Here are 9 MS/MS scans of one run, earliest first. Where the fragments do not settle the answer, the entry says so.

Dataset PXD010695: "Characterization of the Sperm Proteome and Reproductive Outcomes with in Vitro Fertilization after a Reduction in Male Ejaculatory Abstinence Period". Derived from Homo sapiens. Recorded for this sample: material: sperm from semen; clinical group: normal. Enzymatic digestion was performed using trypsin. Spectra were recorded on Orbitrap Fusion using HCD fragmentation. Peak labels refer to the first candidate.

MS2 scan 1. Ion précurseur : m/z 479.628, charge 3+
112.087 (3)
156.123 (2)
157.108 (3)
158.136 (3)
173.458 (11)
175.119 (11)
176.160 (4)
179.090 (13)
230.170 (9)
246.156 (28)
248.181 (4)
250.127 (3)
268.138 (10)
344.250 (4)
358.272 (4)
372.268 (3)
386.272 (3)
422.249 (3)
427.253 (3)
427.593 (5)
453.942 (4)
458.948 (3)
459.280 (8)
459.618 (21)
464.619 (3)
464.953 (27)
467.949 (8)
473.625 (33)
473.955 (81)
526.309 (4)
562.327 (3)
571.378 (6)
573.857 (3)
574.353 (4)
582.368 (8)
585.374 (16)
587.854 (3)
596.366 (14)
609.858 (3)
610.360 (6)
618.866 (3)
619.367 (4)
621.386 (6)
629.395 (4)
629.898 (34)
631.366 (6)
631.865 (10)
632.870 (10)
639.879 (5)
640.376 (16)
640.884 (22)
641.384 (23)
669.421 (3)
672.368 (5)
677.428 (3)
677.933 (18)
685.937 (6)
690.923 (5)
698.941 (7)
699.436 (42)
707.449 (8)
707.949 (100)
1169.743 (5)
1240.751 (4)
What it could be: no peptide assigned

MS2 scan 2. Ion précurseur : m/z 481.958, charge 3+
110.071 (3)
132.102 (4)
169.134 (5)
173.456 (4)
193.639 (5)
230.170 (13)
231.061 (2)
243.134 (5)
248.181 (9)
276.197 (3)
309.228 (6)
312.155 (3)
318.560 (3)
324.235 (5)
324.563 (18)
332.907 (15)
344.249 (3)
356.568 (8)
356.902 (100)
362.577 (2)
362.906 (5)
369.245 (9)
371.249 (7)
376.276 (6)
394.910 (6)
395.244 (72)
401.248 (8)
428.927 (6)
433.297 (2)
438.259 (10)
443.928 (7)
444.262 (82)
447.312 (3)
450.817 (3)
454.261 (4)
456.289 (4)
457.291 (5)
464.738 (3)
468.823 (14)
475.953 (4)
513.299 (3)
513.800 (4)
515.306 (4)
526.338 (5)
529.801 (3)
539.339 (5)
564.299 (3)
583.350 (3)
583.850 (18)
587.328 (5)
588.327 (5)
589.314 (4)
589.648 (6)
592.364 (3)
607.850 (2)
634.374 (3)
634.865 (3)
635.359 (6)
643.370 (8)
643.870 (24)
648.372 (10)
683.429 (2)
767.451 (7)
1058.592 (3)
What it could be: no confident match

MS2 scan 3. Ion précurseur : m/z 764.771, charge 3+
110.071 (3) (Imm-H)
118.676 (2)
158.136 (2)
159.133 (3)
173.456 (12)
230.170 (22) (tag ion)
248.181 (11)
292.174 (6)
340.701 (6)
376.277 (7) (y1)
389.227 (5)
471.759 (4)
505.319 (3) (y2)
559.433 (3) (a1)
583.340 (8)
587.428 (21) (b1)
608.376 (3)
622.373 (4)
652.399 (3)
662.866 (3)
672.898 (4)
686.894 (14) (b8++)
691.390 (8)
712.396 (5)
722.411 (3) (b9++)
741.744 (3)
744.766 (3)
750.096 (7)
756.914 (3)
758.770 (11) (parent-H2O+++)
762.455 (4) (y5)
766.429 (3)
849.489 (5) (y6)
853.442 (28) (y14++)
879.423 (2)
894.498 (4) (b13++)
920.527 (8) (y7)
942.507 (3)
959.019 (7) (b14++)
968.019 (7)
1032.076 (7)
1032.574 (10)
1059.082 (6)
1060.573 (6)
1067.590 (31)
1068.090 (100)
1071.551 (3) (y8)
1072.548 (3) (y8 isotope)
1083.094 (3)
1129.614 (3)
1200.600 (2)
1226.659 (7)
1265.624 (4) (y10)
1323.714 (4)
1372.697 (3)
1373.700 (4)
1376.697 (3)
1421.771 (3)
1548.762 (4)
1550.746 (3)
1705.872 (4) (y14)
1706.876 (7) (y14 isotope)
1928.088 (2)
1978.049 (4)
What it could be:
1) [+229.1629]-K[+229.1629]PMVLGHEASGTVEK[+229.1629] with a sodium ion in place of a proton (+21.982 Da); the site is not settled (90%)
Source protein: Sorbitol dehydrogenase (SORD, Q00796)
Taxon: Homo sapiens

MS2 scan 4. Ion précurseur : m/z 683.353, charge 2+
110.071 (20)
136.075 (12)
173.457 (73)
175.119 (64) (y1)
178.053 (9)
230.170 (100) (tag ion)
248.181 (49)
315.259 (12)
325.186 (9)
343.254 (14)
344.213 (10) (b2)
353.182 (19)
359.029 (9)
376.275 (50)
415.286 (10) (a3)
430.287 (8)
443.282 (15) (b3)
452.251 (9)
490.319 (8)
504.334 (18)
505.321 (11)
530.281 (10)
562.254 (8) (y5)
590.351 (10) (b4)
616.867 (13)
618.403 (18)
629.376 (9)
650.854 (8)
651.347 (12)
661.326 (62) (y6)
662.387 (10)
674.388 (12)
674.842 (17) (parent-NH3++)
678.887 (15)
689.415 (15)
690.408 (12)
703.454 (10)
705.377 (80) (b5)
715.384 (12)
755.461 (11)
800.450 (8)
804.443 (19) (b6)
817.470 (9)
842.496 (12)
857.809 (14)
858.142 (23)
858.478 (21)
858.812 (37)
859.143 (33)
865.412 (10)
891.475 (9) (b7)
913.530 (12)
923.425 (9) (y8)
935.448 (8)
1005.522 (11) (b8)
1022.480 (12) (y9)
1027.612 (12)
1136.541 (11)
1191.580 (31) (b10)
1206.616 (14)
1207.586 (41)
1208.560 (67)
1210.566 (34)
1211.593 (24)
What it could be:
1) [+229.1629]-GGVFDVSNADR (99%)
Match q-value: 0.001
Source protein: Creatine kinase B-type (CKB, P12277)
Taxon: Homo sapiens
Peptide ends: one end was not made by the enzyme

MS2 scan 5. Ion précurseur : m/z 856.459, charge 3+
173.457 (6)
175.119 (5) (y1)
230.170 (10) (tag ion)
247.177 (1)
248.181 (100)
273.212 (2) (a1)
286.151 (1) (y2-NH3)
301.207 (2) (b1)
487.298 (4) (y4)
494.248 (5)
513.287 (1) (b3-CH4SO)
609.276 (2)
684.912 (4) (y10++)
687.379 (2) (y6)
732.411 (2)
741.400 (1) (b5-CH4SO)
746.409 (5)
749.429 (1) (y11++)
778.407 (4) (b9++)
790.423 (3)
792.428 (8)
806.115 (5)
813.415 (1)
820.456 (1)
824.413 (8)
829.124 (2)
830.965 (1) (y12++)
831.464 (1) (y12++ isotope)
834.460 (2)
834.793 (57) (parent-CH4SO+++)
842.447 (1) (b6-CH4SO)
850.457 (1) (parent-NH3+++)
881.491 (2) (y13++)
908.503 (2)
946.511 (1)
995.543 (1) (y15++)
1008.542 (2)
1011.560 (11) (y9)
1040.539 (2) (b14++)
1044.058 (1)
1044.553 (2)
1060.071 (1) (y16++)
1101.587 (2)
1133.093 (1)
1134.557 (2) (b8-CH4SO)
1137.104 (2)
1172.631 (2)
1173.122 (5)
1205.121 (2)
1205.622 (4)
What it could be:
1) [+229.1629]-AM[+15.9949]EVETYEK[+229.1629]PQVAEALQR via the M+1 peak (90%)
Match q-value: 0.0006
Source protein: Radial spoke head 14 homolog (RSPH14, Q9UHP6)
Taxon: Homo sapiens

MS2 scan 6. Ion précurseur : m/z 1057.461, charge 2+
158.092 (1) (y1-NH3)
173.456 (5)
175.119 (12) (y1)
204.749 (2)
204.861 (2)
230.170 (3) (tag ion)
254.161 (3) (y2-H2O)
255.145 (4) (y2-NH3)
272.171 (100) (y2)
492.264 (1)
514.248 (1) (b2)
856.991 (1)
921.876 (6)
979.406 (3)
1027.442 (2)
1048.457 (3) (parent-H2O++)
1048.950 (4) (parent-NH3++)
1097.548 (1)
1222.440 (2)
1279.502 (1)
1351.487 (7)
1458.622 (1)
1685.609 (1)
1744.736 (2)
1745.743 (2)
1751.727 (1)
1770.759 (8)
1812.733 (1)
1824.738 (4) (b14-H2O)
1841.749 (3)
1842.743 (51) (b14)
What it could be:
1) [+229.1629]-FDEYFSQSC[+57.0215]APGSDPR with a sodium ion in place of a proton (+21.982 Da) (unlocalised) (40%)

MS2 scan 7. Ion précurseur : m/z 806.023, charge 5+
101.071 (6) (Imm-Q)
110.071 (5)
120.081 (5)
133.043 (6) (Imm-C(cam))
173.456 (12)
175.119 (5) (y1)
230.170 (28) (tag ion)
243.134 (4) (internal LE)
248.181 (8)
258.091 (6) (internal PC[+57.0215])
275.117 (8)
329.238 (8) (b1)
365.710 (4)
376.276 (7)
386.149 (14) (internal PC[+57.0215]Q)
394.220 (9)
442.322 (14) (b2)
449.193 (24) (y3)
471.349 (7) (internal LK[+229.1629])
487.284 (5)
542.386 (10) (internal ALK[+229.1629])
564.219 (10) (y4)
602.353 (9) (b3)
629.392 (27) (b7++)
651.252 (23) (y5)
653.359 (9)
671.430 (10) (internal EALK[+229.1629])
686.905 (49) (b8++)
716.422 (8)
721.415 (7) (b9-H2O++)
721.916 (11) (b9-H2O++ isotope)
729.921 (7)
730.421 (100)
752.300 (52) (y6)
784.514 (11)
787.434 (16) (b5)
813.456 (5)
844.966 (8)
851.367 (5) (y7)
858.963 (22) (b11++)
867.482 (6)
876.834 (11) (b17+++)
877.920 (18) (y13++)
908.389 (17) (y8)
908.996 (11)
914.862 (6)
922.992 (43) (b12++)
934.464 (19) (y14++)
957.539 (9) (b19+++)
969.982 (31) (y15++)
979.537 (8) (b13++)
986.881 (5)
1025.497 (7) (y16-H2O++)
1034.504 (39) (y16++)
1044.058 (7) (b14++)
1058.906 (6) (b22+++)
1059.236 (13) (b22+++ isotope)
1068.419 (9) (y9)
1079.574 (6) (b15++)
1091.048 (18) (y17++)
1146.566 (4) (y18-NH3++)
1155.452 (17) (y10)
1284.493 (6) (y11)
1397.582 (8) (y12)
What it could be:
1) [+229.1629]-VLC[+57.0215]QGLK[+229.1629]DSPC[+57.0215]QLEALK[+229.1629]LESC[+57.0215]GVTSDNC[+57.0215]R via the M+1 peak (90%)
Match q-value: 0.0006
Source protein: Ribonuclease inhibitor (RNH1, P13489)
Taxon: Homo sapiens

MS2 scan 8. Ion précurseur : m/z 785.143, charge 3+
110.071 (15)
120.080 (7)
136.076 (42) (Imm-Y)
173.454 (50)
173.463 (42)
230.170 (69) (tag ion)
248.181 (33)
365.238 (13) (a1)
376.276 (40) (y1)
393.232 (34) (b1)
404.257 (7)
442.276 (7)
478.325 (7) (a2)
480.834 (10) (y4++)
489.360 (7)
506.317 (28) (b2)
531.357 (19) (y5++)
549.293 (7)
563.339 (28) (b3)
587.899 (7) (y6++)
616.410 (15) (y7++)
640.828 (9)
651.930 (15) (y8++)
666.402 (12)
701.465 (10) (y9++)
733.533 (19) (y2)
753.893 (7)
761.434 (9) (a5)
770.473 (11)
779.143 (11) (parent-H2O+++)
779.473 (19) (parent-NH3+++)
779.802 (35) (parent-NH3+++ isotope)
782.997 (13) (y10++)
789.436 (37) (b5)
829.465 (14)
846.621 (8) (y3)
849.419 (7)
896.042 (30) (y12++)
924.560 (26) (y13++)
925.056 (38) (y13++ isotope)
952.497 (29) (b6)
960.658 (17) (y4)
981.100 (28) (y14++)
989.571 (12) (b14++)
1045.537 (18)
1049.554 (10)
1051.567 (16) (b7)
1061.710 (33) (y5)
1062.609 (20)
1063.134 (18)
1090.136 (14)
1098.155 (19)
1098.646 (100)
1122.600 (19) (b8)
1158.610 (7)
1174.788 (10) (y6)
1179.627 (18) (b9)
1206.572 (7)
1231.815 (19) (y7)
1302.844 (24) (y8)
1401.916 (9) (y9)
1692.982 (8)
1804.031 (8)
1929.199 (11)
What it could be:
1) [+229.1629]-YLGPQ[+0.9840]YVAGITNLK[+229.1629]K[+229.1629] (98%)
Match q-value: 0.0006
Source protein: Lactotransferrin (LTF, P02788)
Taxon: Homo sapiens

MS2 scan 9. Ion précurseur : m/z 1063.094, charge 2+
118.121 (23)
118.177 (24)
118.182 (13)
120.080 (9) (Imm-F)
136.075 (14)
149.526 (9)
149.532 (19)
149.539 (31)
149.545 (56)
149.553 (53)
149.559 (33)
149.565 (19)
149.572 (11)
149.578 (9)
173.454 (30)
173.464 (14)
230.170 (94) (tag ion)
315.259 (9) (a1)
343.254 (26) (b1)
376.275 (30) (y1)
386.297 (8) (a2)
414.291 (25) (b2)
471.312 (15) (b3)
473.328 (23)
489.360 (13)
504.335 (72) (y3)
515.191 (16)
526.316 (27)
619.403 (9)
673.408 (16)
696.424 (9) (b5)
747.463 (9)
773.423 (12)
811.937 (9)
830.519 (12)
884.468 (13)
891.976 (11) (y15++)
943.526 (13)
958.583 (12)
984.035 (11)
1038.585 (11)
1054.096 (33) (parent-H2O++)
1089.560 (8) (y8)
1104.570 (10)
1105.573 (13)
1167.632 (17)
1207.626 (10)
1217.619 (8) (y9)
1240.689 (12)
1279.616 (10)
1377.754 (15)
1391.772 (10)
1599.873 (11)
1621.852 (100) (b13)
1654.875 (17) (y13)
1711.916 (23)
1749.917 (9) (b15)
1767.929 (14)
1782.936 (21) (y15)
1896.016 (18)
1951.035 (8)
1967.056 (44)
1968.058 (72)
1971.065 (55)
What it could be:
1) [+229.1629]-LAGPQLVQMFIGDGAK[+229.1629] + a sodium ion in place of a proton (+21.982 Da) (site open) (90%)
Source protein: 26S proteasome regulatory subunit 6A (PSMC3, P17980)
Taxon: Homo sapiens